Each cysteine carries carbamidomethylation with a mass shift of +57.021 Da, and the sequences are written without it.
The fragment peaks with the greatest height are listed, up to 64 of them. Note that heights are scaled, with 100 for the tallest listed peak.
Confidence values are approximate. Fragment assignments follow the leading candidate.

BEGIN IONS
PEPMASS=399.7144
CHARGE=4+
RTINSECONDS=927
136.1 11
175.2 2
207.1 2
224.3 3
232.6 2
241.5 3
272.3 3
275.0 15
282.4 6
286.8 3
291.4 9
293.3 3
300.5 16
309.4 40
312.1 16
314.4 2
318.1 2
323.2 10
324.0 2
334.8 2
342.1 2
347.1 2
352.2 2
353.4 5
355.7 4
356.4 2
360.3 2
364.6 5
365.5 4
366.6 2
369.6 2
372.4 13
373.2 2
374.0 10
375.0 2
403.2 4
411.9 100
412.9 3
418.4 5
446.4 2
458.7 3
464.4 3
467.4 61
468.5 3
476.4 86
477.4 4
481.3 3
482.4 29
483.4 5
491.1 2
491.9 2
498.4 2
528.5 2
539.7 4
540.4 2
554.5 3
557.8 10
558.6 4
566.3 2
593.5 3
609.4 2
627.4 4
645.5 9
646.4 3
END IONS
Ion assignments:
  136.1 immonium Y
  224.3 b2
  275.0 y7^3+
  282.4 y2
  323.2 b5^2+
  353.4 b3
  372.4 y9^3+
  411.9 y7^2+
  418.4 y3
  467.4 y8-H2O^2+
  476.4 y8^2+
  482.4 b4
  483.4 b4 M+1
  554.5 y4
  557.8 y9^2+
  627.4 b5-H2O
  645.5 b5
  646.4 b5 M+1
Proposed peptide: GR(+10.01)EEYEGPNK(+8.01)K(+8.01)PR(+10.01)
Assignment confidence: secure, 99%
Molecular formula: C42[13C]24H106N10[15N]12O22; Mass error: -1.0 ppm; Bonds covered: 8 of 12; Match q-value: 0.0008

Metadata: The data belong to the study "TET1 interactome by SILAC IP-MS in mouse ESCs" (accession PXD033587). The sample originates from Mus musculus. The sample: material: embryonic stem cells; silac mix: empty vector IP (light) vs Tet1 FLAG IP (heavy). The protease here was trypsin. The instrument was LTQ Orbitrap Velos, and the fragmentation method was CID. Expect fragment mass errors of up to 0.5 m/z.